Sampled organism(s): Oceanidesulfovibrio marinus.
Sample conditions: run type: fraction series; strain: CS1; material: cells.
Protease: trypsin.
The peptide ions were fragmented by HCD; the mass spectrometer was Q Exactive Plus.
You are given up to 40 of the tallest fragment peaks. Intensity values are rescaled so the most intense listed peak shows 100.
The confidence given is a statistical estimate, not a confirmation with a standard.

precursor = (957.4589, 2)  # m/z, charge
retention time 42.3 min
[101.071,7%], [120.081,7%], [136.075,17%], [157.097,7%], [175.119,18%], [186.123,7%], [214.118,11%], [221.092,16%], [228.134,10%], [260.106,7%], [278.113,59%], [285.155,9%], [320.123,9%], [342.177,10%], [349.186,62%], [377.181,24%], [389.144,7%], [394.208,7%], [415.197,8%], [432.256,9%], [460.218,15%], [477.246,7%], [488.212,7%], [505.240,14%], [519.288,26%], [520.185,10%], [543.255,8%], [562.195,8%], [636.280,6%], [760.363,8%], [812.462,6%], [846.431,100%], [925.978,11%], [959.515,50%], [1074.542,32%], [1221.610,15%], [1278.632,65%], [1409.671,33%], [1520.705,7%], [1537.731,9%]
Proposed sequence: YGGVQMGFDLPTESGSLR
Match probability: 0.99
Precursor mass error: +2.3 ppm
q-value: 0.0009
Protein match: CBS domain-containing protein (DQK91_10005, A0A6P1ZHV5)
Taxon: Oceanidesulfovibrio marinus
Observed mass: 1912.903 Da
Order taken from the database: Y1-G2, P11-E13, G15-L17
Fragment assignments:
y1: 175.119
y4: 432.256
y5: 519.288
y8: 846.431
y9: 959.515
y10: 1074.542
y11: 1221.610
y12: 1278.632
y13: 1409.671
y14: 1537.731
b2: 221.092
b3: 278.113
b4: 377.181
b5: 505.240
b6: 636.280
y14-NH3: 1520.705
y14-H2O^2: 760.363
b3-H2O: 260.106
b5-NH3: 488.212
a4: 349.186
a5: 477.246
GV internal: 157.097
GGV internal: 214.118
VQ internal: 228.134
GVQ internal: 285.155
GFD internal: 320.123
GGVQ internal: 342.177
immonium Q: 101.071
immonium F: 120.081
immonium Y: 136.075